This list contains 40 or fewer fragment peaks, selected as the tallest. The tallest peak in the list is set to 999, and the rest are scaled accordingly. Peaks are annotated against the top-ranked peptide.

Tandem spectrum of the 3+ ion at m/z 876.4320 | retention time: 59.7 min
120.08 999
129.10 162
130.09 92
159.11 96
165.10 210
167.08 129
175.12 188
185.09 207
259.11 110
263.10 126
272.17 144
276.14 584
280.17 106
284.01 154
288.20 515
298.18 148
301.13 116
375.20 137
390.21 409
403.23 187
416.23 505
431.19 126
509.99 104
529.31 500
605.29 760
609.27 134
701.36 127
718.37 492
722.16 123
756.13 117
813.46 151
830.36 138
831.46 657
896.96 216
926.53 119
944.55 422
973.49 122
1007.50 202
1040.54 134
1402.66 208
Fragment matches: F immonium = 120.08, y1 = 175.12, b2-NH3 = 259.11, b2 = 276.14, y2 = 288.20, b3 = 375.20, y3 = 403.23, y5 = 605.29, y6 = 718.37, y7 = 831.46, y8-H2O = 926.53, y8 = 944.55
Sequences that fit: {"FQVDMTLDADTANNFLLISDDLR": "55%", "FQVDMTLDAN[Deamidated]TANNFLLISDDLR": "15%", "FQVDMTLDANTAN[Deamidated]NFLLISDDLR": "10%", "FQVDMTLDANTANN[Deamidated]FLLISDDLR": "5%"}
Observed mass: 2626.274 Da

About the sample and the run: Sampled organism(s): Homo sapiens. Proteolytic enzyme: trypsin. Acquired with HCD fragmentation.